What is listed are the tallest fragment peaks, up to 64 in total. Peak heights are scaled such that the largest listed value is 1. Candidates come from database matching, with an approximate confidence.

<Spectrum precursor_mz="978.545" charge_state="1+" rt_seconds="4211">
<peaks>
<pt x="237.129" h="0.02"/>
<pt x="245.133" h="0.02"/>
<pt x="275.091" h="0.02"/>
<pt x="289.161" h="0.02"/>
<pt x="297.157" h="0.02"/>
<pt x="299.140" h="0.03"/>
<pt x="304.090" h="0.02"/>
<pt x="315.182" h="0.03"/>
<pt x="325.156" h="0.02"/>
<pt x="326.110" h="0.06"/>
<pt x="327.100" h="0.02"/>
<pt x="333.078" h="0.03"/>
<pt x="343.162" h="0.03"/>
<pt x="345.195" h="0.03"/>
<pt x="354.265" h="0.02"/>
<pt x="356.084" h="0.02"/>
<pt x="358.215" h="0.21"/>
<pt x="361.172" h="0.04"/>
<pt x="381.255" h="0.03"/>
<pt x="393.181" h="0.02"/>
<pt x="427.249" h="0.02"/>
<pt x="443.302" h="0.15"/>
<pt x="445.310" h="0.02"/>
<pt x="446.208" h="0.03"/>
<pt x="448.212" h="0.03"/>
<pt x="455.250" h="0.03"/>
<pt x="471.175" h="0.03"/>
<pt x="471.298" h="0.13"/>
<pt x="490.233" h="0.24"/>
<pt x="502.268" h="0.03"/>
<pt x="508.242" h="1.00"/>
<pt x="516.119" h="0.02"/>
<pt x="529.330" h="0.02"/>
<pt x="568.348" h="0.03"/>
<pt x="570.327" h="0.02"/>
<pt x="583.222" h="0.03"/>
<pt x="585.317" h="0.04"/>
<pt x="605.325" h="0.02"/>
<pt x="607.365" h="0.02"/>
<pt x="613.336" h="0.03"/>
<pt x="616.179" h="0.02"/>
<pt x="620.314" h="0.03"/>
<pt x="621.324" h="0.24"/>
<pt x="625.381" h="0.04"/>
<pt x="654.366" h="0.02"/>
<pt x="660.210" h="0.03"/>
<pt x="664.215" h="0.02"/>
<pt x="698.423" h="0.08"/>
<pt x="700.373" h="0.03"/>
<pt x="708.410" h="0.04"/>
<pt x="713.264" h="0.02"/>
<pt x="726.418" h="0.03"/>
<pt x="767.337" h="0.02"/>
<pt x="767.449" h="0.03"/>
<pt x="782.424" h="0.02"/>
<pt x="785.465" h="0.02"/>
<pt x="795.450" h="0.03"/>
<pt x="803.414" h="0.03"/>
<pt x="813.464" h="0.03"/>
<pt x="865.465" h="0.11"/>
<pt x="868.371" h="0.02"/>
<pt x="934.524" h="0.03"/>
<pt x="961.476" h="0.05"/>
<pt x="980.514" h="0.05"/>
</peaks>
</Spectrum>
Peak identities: 508.242 -> y5, 621.324 -> y6, 490.233 -> y5-H2O, 358.215 -> b3, 443.302 -> a4, 471.298 -> b4, 865.465 -> y8, 698.423 -> a7, 708.410 -> b7-H2O, 625.381 -> b6, 726.418 -> b7, 613.336 -> int(PFLPGT), 343.162 -> int(PGTS), 568.348 -> b5, 813.464 -> b8, 795.450 -> b8-H2O, 245.133 -> int(PF), 607.365 -> b6-H2O, 785.465 -> a8, 393.181 -> y4-H2O
Candidates, best first: {"LPFLPGTSF": 0.98}
Elemental formula: C49H71N9O12
Monoisotopic mass: 977.5222 Da
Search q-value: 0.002
Species: Homo sapiens
Precursor neutral mass: 977.538 Da
Order not fixed by the main ion series: P2-F3

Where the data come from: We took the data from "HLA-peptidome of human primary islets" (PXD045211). Taxonomy: Homo sapiens. No protease was added before measurement. Data acquired on timsTOF SCP.